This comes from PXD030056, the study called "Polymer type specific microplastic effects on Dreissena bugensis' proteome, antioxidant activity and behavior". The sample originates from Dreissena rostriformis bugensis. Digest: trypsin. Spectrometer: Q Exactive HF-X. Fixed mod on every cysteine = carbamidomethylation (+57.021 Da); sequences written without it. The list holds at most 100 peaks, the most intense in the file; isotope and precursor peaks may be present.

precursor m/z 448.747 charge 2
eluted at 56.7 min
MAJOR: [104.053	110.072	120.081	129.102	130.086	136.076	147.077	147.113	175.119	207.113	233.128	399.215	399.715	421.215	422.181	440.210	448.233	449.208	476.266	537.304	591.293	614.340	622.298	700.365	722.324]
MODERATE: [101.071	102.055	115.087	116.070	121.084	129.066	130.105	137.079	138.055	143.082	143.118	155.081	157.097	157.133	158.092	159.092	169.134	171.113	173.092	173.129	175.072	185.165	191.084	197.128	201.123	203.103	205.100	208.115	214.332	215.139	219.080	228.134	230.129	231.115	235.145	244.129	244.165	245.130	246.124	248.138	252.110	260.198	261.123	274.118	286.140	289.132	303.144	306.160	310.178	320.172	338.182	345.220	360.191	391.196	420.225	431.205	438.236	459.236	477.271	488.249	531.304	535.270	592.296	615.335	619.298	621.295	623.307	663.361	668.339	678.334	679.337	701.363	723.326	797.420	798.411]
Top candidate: VPYVQYK (very strong)
Modifications: none; Formula: C44H65N9O11; Monoisotopic mass: 895.4804 Da; Bonds covered: 6 of 6; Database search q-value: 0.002; Measured neutral mass: 895.479 Da
Peak identities:
101.07 imm(Q)
129.10 y(1)-H2O
130.09 y(1)-NH3
130.11 y(1)-H2O 13C
136.08 imm(Y)
137.08 imm(Y) 13C
147.11 y(1)
169.13 a(2)
197.13 b(2)
310.18 y(2)
360.19 b(3)
391.20 int. YVQ
399.22 y(6)²⁺
399.72 y(6)²⁺ 13C
420.23 y(3)-H2O
438.24 y(3)
488.25 int. PYVQ
537.30 y(4)
700.37 y(5)
701.36 y(5) 13C
797.42 y(6)